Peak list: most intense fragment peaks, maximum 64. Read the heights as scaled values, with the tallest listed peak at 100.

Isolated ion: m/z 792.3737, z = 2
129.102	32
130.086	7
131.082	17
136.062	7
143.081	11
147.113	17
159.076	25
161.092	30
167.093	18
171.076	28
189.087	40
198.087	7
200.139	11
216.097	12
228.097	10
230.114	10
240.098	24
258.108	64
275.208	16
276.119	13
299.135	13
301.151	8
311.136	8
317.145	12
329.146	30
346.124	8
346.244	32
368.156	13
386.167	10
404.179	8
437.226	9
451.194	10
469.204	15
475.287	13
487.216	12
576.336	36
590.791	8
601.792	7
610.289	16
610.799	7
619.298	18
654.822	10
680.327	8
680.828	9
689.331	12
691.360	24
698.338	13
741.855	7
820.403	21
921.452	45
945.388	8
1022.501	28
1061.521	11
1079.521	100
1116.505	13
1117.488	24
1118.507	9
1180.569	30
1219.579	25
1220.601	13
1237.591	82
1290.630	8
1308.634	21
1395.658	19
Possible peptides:
1. TSSAGTGTTEDTEAKK 99%
Theoretical neutral mass: 1582.7322 Da
Bond coverage: 15 of 15
Organism: Homo sapiens
Measured neutral mass: 1582.733 Da
Stretches of unproven order: none
Explained peaks:
y1-H2O	129.102
y1-NH3	130.086
int SA-CO	131.082
y1	147.113
int SA	159.076
a2	161.092
b2-H2O	171.076
b2	189.087
int SAG-H2O	198.087
int AK	200.139
int SAG	216.097
int AGT	230.114
b3-H2O	258.108
y2	275.208
b3	276.119
int SAGT	317.145
b4-H2O	329.146
int TED	346.124
y3	346.244
b5-H2O	386.167
b5	404.179
y4	475.287
b6-H2O	487.216
y5	576.336
y11++	590.791
y12-H2O++	610.289
y12++	619.298
y13++	654.822
y14-H2O++	689.331
y6	691.360
y14++	698.338
y15++	741.855
y7	820.403
y8	921.452
y9	1022.501
y10	1079.521
y11	1180.569
y12-H2O	1219.579
y12	1237.591
y13	1308.634
y14	1395.658

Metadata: Biological source: Homo sapiens. Conditions of this sample: clinical group: histologically normal; time: adult; material: monocytes; extract: basic reversed-phase peptide fractionation; method: basic reversed-phase fractionation, LTQ Orbitrap Elite; fraction: 18. Fragmentation was done with HCD.